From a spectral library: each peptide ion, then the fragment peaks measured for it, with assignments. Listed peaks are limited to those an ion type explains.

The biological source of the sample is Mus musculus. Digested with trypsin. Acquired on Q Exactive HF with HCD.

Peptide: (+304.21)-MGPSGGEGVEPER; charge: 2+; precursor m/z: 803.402
102.056 54 E immonium
112.088 54 R-NH3 immonium
175.120 585 y1
199.109 59 int(EP-CO)
227.104 119 int(EP)
305.216 238 tag ion
384.189 343 y3-NH3
401.216 999 y3
408.262 242 a1
436.257 509 b1
485.202 73 int(PSGGEG)
493.279 190 b2
530.260 71 y4
629.329 51 y5
677.366 78 b4
686.351 575 y6
734.385 52 b5
791.409 81 b6
794.395 59 parent-H2O^2+
815.393 59 y7
872.416 102 y8
920.453 127 b7
929.437 134 y9
977.474 258 b8
1016.467 63 y10
1048.547 94 a9
1076.545 133 b9
1113.523 317 y11
1153.522 50 y12-NH3
1170.545 621 y12
1205.585 227 b10
Posterior probability: 0.99

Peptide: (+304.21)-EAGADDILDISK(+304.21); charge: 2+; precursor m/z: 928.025
305.216 229 tag ion
434.260 739 b1
451.323 300 y1
477.303 237 a2
538.355 220 y2
562.320 239 b3
651.440 316 y3
766.469 217 y4
863.411 999 b6
976.496 280 b7
1107.660 279 y7
1204.605 682 b9
Posterior probability: 0.99

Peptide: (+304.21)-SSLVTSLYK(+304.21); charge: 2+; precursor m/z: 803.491
305.215 399 tag ion
392.247 391 b1
451.285 67 a2
451.322 734 y1
461.269 56 b2-H2O
479.279 415 b2
564.370 366 a3
574.354 62 b3-H2O
592.364 814 b3
614.385 675 y2
663.438 73 a4
691.433 999 b4
727.469 290 y3
764.487 53 a5
774.470 73 b5-H2O
792.480 407 b5
794.485 85 parent-H2O^2+
814.503 495 y4
851.517 81 a6
861.503 451 b6-H2O
879.513 337 b6
915.549 584 y5
964.604 79 a7
974.585 400 b7-H2O
992.599 216 b7
1014.619 325 y6
1127.702 81 y7
1155.665 87 b8
1214.736 72 y8
Posterior probability: 0.99

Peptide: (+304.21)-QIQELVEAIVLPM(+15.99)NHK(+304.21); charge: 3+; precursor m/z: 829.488
102.056 38 E immonium
110.072 38 H immonium
213.161 71 int(LV)
229.119 190 int(VE)
258.110 57 int(QE)
300.157 42 int(VEA)
305.215 42 tag ion
351.716 71 y3^2+
359.140 44 int(PM(+15.99)N)
371.195 56 int(IQE)
433.275 317 b1
441.762 252 y5-CH4SO^2+
451.322 288 y1
473.762 248 y5^2+
546.360 348 b2
588.383 274 y2
674.419 137 b3
702.426 244 y3
775.470 54 a4
785.463 70 y4-CH4SO
803.463 999 b4
882.517 951 y5-CH4SO
916.549 693 b5
946.516 220 y5
995.600 77 y6-CH4SO
1015.614 319 b6
1059.595 55 y6
1144.658 244 b7
1215.697 370 b8
1328.782 84 b9
Posterior probability: 0.99

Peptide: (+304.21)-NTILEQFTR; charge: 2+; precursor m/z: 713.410
101.072 57 Q immonium
112.088 121 R-NH3 immonium
120.081 302 F immonium
158.093 193 y1-NH3
175.119 831 y1
259.141 224 y2-NH3
276.167 119 y2
305.215 190 tag ion
371.194 143 int(LEQ)
406.210 169 y3-NH3
419.259 195 b1
423.236 71 y3
492.312 49 a2
502.296 51 b2-H2O
520.307 462 b2
534.269 143 y4-NH3
551.295 999 y4
605.397 120 a3
633.391 742 b3
680.339 164 y5
746.476 500 b4
793.422 206 y6
875.520 392 b5
906.506 210 y7
1003.579 141 b6
1007.555 299 y8
Posterior probability: 0.99